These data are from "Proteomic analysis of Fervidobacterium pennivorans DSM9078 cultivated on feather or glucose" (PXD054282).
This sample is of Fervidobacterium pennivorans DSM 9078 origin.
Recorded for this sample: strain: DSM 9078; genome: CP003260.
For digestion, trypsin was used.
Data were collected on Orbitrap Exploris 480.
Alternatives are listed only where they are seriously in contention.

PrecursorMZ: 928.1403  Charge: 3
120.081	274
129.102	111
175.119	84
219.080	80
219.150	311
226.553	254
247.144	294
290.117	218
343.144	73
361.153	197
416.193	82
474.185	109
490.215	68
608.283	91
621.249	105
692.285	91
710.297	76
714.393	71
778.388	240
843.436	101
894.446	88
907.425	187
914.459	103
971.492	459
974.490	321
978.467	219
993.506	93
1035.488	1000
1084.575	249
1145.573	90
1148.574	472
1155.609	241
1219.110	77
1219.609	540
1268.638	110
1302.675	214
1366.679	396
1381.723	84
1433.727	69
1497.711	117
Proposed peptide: FVVFDNIPEELKDKDVTGVFNNSR (probable)
Mass error: +0.6 ppm; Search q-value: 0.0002; From protein: UDP-N-acetylmuramyl-tripeptide synthetase (murE, H9UAV4); Protein's organism: Fervidobacterium pennivorans; Neutral mass: 2781.399 Da; Residues whose order the peaks leave open: F1-V2, D5-I7, P8-D15, T17-S23
Fragment assignments:
120.081	274 immonium F
129.102	111 unassigned
175.119	84 y1
219.080	80 unassigned
219.150	311 a2
226.553	254 unassigned
247.144	294 b2
290.117	218 unassigned
343.144	73 unassigned
361.153	197 unassigned
416.193	82 unassigned
474.185	109 unassigned
490.215	68 unassigned
608.283	91 unassigned
621.249	105 unassigned
692.285	91 unassigned
710.297	76 unassigned
714.393	71 unassigned
778.388	240 unassigned
843.436	101 unassigned
894.446	88 y8
907.425	187 unassigned
914.459	103 unassigned
971.492	459 unassigned
974.490	321 y17(2+)
978.467	219 unassigned
993.506	93 y9
1035.488	1000 unassigned
1084.575	249 unassigned
1145.573	90 y20(2+)
1148.574	472 unassigned
1155.609	241 unassigned
1219.110	77 y21(2+)
1219.609	540 y11-17
1268.638	110 y22(2+)
1302.675	214 unassigned
1366.679	396 unassigned
1381.723	84 unassigned
1433.727	69 unassigned
1497.711	117 unassigned